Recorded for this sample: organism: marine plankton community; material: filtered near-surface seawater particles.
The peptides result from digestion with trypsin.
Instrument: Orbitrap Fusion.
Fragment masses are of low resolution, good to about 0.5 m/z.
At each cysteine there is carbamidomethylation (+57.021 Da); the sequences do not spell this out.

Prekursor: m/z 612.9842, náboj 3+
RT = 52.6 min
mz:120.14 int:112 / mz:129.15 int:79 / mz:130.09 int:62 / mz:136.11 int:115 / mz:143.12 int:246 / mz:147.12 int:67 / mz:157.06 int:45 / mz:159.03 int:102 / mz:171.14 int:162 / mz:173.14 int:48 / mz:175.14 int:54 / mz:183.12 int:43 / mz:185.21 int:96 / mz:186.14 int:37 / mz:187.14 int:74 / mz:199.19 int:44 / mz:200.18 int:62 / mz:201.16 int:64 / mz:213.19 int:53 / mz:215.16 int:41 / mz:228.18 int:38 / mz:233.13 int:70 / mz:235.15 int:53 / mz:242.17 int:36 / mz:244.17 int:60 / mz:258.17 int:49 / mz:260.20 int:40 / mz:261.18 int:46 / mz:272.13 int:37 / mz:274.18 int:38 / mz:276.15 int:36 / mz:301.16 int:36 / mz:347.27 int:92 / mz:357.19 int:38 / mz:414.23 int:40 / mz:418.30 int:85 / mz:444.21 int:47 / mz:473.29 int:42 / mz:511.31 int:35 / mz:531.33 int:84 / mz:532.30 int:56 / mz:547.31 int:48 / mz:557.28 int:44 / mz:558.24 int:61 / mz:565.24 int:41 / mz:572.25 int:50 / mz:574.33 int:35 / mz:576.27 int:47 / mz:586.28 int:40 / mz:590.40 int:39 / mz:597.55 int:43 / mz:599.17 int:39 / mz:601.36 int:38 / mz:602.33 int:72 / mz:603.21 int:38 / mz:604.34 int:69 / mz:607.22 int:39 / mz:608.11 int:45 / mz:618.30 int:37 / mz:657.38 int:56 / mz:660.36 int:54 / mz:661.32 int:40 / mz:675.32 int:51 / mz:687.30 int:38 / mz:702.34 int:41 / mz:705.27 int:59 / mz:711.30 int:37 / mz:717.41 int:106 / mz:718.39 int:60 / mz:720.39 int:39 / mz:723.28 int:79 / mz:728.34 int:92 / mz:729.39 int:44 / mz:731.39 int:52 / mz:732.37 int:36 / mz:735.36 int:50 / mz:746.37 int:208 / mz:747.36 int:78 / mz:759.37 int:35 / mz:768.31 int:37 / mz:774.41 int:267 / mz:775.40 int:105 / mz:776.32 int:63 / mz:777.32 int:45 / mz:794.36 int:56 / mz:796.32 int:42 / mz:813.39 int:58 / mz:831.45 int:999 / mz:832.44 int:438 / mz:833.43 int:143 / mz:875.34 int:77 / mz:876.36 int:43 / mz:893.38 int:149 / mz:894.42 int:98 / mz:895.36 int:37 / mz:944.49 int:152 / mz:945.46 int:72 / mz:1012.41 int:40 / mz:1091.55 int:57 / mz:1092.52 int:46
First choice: AVSADSSGAFIGGGELASLK (prob. 0.99)
Mods: none; Bonds covered: 16 of 19; Neutral mass: 1835.931 Da; Order not shown by the fragments: A1-V2, A4-D5
Annotated peaks:
- 120.14: immonium F
- 143.12: a2
- 147.12: y1
- 171.14: b2
- 242.17: y2-H2O
- 258.17: b3
- 260.20: y2
- 347.27: y3
- 418.30: y4
- 444.21: b5
- 531.33: y5
- 618.30: b7
- 660.36: y6
- 675.32: b8
- 717.41: y7
- 718.39: y7 13C
- 728.34: b9-H2O
- 729.39: b9-H2O 13C
- 746.37: b9
- 747.36: b9 13C
- 774.41: y8
- 775.40: y8 13C
- 831.45: y9
- 832.44: y9 13C
- 893.38: b10
- 894.42: b10 13C
- 944.49: y10
- 945.46: y10 13C
- 1091.55: y11
- 1092.52: y11 13C